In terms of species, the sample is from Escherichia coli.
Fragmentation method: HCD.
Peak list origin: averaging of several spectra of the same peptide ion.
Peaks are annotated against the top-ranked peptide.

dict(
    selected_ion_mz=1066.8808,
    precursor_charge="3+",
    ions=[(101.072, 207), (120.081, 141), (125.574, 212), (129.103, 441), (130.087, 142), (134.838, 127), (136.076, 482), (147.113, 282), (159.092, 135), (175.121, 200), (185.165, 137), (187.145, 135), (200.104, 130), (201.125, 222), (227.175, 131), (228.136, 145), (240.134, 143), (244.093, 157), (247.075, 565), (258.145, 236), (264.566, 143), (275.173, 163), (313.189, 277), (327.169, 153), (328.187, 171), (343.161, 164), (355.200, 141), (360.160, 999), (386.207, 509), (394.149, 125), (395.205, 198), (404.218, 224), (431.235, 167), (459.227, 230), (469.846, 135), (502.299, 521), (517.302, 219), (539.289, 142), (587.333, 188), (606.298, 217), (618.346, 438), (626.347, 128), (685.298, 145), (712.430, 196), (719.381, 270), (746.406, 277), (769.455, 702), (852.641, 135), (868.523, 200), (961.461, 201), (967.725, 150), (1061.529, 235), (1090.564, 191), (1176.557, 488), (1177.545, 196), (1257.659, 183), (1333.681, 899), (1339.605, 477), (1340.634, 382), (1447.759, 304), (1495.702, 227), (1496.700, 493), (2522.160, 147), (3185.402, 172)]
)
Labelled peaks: 147.113 [y1], 275.173 [y2], 404.218 [y3], 517.302 [y4], 618.346 [y5], 746.406 [y6], 1061.529 [y8], 1339.605 [y10], 1495.702 [y12], 247.075 [b2], 360.160 [b3], 459.227 [b4], 606.298 [b5], 719.381 [b6], 129.103 [y1-H2O], 130.087 [y1-NH3], 258.145 [y2-NH3], 386.207 [y3-H2O], 1257.659 [b11-H2O], 431.235 [a4], 201.125 [int LS], 328.187 [int DIV], 101.072 [imm(Q)], 120.081 [imm(F)], 136.076 [imm(Y)], 159.092 [imm(W)]
Sequences that fit:
* MDIVFIEQLSVITTIGVYDWEQTIEQK | 0.99
Modifications: none
Monoisotopic mass: 3197.6206 Da
Matched intensity: 47%
Protein: Dihydroneopterin aldolase (folB, P0AC16)
Residues: 1-27
Protein's organism: Escherichia coli